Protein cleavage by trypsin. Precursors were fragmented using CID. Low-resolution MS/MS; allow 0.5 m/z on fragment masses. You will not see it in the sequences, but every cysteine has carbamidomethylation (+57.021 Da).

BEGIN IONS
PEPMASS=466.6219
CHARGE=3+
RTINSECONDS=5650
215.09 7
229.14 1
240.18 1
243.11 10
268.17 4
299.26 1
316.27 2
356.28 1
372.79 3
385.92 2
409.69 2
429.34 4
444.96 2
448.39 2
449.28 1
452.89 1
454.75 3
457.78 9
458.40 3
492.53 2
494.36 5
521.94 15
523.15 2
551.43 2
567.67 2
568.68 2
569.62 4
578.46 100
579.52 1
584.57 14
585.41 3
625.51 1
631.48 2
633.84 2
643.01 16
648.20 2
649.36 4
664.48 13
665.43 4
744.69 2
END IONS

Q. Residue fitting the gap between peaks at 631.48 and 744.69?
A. The interval measures 113.21 and matches leucine or isoleucine (L/I), residue mass 113.08.

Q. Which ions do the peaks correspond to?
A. y4 = 494.36, y5 +H = 631.48, y5^2+ = 316.27, y6 +I = 744.69, y6^2+ = 372.79, y9^2+ +NAI = 521.94, y10^2+ +L = 578.46, y11^2+ +E = 643.01, b2 +LE = 243.11, a2 = 215.09

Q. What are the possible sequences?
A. LELNAIIHPIVR[+10.0083]
Reliability: high

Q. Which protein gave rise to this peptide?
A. Dephospho-CoA kinase (coaE, P63830), residues 82 to 93.

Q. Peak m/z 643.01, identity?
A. The annotation at m/z 643.01 is y11^2+, which stands for the last 11 residues (ELNAIIHPIVR), charge 2+.

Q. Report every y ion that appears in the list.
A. y4, y5, y6, y9, y10 and y11.